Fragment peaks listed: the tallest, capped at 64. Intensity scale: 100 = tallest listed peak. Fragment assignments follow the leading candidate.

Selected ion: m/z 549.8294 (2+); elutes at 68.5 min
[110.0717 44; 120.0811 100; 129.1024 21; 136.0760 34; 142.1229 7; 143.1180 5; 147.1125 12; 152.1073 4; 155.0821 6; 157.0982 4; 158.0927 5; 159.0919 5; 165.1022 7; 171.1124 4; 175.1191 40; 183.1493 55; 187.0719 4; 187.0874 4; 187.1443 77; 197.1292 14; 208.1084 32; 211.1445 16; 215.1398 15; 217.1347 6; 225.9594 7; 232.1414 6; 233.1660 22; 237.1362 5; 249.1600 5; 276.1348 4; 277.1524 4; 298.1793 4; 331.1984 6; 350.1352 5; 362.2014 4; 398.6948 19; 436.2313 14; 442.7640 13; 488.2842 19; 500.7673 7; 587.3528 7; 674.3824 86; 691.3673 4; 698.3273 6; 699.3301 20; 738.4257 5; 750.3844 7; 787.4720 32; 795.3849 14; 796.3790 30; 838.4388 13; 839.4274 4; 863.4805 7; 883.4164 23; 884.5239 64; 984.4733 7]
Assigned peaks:
mz,ion
158.0927,y1-NH3
175.1191,y1
187.1443,a2
197.1292,b2-H2O
215.1398,b2
298.1793,internal PLS
442.7640,y8++
488.2842,y4
587.3528,y5
674.3824,y6
787.4720,y7
884.5239,y8
Top hit: TIPLSVIAER
How sure: 99%
Mods: none; Elemental formula: C49H87N13O15; Calculated monoisotopic mass: 1097.6445 Da; Error: -0.2 ppm; Matched intensity: 38%; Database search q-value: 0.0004; Protein match: PCI domain-containing protein (LOC101245654, A0A3Q7GJV0); Location: 299-308; Measured neutral mass: 1097.644 Da; Residues the ladder does not order: T1-I2, I7-E9

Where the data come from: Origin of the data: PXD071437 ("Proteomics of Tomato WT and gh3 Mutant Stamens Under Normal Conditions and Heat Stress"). The analysed material came from Solanum lycopersicum. Experimental condition: strain: Micro-Tom; material: stamens from 10 mm floral buds. The sample was digested using trypsin. What were the spectra measured on? Q Exactive.